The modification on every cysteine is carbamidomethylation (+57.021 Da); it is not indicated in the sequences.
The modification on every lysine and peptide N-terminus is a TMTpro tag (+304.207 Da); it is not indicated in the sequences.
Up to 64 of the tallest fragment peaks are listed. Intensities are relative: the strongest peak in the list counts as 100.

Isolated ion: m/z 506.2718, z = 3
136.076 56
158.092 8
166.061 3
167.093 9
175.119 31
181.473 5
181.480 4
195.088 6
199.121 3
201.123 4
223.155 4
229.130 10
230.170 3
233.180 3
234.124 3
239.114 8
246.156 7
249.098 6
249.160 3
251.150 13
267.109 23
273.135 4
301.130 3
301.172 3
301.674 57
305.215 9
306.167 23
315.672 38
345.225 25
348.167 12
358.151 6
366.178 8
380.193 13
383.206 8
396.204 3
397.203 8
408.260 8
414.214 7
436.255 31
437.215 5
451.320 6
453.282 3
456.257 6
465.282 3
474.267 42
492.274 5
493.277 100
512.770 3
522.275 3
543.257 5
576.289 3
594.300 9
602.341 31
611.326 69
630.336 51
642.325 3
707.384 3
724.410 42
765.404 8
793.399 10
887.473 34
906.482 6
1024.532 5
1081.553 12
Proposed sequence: MGHYLHEVAR
Estimated confidence: secure
Alternative assignments: none
Modified residues: only the fixed ones; Precursor error: -0.4 ppm; Matched intensity: 87%; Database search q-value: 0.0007; Protein: Albumin (Alb, P07724); Residues: 159-168; Taxon: Mus musculus; Measured neutral mass: 1515.794 Da; Residues the ladder does not order: none
Fragment matches: 493.277 b2, 611.326 y5, 136.076 Imm-Y, 630.336 b3, 474.267 y4, 724.410 y6, 315.672 b3^2, 887.473 y7, 175.119 y1, 436.255 b1, 602.341 a3, 345.225 y3, 306.167 y5^2, 267.109 int. HE, 380.193 int. LHE, 251.150 int. LH, 1081.553 y9, 348.167 int. HEV-18, 793.399 b4, 229.130 y2-17, 594.300 y5-17, 167.093 int. GH-28, 305.215 tag ion, 397.203 b4^2, 239.114 int. HE-28, 366.178 int. HEV, 408.260 a1, 765.404 a4, 158.092 y1-17, 246.156 y2, 414.214 int. HYL, 906.482 b5, 195.088 int. GH, 249.098 int. HE-18, 358.151 int. GHY, 456.257 y4-18, 543.257 int. YLHE, 1024.532 y8, 437.215 int. HEVA, 223.155 int. LH-28, 273.135 int. HY-28, 301.130 int. HY, 465.282 a2, 512.770 y8^2, 522.275 b6^2, 707.384 y6-17

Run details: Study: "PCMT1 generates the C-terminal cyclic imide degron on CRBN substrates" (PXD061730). Species in the dataset: Homo sapiens and Mus musculus. Recorded for this sample: run type: fraction series; material: hippocampus; tmt channels: wild type and Crbn knockout mice (4 each); fraction: 14. The proteins underwent trypsin digestion. MS2 spectra: HCD, acquired on Orbitrap Eclipse.